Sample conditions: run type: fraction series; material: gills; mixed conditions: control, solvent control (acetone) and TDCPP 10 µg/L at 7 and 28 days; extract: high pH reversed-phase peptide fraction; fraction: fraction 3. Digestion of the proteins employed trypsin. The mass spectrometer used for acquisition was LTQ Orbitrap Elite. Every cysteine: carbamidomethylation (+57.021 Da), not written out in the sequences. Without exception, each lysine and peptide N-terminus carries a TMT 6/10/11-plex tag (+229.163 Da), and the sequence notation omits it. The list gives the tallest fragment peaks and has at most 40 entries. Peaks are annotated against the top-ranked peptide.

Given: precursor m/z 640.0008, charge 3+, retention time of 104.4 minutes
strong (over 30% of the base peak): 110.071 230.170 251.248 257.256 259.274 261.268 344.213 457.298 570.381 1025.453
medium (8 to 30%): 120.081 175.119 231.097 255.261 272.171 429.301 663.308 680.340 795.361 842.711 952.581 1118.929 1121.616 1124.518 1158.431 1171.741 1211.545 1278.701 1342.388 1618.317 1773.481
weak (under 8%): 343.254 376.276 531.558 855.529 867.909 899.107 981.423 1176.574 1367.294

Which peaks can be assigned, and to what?
175.119,y_1
680.340,y_5
795.361,y_6
1025.453,y_8
1124.518,y_9
1211.545,y_10
344.213,b_1
457.298,b_2
570.381,b_3
663.308,y_5-NH3
429.301,a_2
231.097,int TE
110.071,imm H
120.081,imm F
230.170,cleaved tag

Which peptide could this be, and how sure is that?
NIIHSVTEDQFTER - 0.99

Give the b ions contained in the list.
b1, b2 and b3.

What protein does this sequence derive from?
Uncharacterized protein (MGAL_10B039472, A0A8B6GFF5), residues 345 to 358.

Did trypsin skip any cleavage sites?
Zero missed sites.